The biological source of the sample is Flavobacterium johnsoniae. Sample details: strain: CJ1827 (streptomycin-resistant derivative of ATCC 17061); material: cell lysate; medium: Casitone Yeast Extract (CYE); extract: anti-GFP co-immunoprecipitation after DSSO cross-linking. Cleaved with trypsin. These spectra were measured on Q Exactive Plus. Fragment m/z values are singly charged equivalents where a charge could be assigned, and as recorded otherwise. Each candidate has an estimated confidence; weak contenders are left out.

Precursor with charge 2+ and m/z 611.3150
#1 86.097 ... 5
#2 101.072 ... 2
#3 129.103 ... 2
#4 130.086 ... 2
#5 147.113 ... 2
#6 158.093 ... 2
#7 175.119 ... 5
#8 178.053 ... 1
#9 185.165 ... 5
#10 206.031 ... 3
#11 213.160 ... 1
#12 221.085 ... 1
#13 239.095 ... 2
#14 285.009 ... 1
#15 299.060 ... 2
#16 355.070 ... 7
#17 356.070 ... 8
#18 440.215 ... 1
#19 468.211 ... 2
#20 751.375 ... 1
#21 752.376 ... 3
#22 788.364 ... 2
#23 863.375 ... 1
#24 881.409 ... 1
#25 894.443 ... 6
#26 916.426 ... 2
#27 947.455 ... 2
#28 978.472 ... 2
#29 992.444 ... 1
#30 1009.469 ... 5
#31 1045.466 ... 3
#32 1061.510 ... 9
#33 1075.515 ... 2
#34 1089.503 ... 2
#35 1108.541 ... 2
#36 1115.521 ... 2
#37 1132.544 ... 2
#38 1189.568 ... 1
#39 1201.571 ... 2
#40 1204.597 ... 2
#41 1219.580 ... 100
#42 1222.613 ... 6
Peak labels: 147.113: y1 +K, 894.443: y7, 1009.469: y8 +D, 1108.541: y9 +V, 213.160: b2 +IV, 947.455: b8, 1075.515: b9 +Q, 129.103: y1-H2O, 130.086: y1-NH3, 992.444: y8-NH3, 185.165: a2, 86.097: immonium L/I, 101.072: immonium Q
First choice: IVDYRDNAQK (prob. 0.99)
PTMs: none
Theoretical neutral mass: 1220.6149 Da
Share of listed intensity explained: 18%
Bonds covered: 5 of 9
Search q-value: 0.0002
Order not fixed by the main ion series: Y4-A8